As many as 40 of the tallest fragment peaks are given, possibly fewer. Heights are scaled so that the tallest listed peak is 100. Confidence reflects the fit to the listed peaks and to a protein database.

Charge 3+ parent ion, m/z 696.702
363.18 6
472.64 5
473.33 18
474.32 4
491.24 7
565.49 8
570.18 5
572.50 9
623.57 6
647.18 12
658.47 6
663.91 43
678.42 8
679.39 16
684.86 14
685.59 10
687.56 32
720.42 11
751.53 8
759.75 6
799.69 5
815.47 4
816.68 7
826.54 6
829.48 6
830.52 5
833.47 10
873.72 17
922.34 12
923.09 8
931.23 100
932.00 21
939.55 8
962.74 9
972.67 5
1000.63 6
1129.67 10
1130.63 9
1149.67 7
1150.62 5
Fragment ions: 363.18: y3+ +SEK; 491.24: y4+ +K; 720.42: y6+ +ND; 833.47: y7+ +I; 1149.67: y10+ +STQ; 816.68: y14++; 873.72: y15++ +N; 931.23: y16++ +D; 663.91: y17+++ +K; 826.54: b7+; 939.55: b8+ +I; 684.86: b12++; 799.69: b14++ +ND; 473.33: y4-H2O+; 815.47: y7-H2O+; 962.74: b17-H2O++; 1150.62: y10+ isotope
Peptide: VKDNLQQISTQINDKSEK (confident, 99%)
Mods: none; Chemical formula: C87H150N26O33; Calculated mass: 2087.0859 Da; Protein: Pyridoxal phosphate homeostasis protein (NWMN_1098, A0A0H3K8A7)

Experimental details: Species sampled: Staphylococcus aureus subsp. aureus str. Newman. Recorded for this sample: strain: Newman; material: cells; medium: chemically defined medium without methionine; treatment: methionine addition after methionine deprivation; dose: 10 mM methionine. Proteins were digested with trypsin. The fragment scans are low resolution (about ±0.5 m/z).